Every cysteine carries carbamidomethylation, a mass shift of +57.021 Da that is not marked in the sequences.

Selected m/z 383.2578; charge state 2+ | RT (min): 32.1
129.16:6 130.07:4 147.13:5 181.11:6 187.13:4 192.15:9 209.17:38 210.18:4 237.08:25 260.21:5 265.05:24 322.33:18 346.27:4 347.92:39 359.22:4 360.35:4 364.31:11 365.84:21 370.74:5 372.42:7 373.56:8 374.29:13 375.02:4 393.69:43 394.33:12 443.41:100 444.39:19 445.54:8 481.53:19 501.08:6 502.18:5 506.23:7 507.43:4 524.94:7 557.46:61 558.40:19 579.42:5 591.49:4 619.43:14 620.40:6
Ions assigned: {"y1": 147.13, "y2": 260.21, "y4": 444.39, "y5": 557.46, "y6 2+": 347.92, "b2": 209.17, "b3": 322.33, "b5": 506.23, "b6": 619.43, "y1-H2O": 129.16, "b2-NH3": 192.15, "a2": 181.11, "a6": 591.49, "p-H2O 2+": 374.29, "y5 isotope": 558.40, "b6 isotope": 620.40}
Sequence: AHILAIK
Est. probability: 60%
Runners-up: AIHLAIK (prob. 10%)
Measured neutral mass: 764.501 Da

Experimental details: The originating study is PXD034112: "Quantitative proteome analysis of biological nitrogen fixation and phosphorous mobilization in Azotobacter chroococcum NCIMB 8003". Sample conditions: organism: Azotobacter chroococcum; strain: NCIMB 8003; material: cells. The sample was digested using trypsin. Instrument = Orbitrap Fusion; fragmentation = CID. Low-resolution MS/MS; allow 0.5 m/z on fragment masses.